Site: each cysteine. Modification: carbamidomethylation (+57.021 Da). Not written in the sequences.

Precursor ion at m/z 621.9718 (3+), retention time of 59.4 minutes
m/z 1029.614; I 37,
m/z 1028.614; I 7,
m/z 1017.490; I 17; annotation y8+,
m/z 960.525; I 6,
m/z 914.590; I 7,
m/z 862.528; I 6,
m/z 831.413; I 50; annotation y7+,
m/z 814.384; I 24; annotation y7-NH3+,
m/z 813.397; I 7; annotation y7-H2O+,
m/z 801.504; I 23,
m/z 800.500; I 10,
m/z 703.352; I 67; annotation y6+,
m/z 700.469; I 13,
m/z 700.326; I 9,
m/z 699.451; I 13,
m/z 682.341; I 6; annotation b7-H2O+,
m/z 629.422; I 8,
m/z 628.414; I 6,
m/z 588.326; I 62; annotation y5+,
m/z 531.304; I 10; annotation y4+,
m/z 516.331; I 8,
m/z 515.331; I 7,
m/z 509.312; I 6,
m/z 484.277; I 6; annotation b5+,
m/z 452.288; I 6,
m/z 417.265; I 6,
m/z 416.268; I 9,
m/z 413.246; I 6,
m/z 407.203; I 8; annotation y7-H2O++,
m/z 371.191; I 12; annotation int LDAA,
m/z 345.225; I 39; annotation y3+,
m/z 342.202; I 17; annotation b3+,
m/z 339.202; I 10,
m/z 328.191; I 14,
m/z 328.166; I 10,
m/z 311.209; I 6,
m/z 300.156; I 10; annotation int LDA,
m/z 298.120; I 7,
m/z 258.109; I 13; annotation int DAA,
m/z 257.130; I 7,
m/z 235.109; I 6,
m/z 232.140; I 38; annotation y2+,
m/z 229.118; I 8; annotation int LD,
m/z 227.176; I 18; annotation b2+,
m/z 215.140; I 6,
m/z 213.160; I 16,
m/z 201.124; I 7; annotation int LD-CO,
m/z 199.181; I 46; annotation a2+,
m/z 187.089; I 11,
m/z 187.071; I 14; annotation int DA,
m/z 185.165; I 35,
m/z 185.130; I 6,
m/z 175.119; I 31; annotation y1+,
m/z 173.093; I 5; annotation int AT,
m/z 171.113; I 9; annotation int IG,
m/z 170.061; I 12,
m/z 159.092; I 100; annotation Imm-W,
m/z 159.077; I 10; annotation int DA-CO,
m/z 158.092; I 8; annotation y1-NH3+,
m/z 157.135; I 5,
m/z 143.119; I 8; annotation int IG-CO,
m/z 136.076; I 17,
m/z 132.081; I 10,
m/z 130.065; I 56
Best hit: ILDAATDFWQDGWIGR
How sure: 0.99
PTMs: none | Calculated mass: 1862.8951 Da | Mass error: -0.8 ppm | Share of listed intensity explained: 60% | Backbone bonds with an ion: 11 of 15 | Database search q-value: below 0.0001 | Taxon: Frankia alni | Measured neutral mass: 1862.894 Da | Residues the ladder does not order: T6-F8
Likely co-fragmented peptide: LVDLTALVGARL (2+, m/z 620.88): b2+ 213.160, y5+ 515.331, y6+ 628.414, y7+ 699.451, y8+ 800.500, y10+ 1028.614

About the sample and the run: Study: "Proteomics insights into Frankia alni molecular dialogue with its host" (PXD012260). Source organism: Frankia alni ACN14a. Experimental condition: strain: ACN14a. Digestion: trypsin. The mass spectrometer was Q Exactive.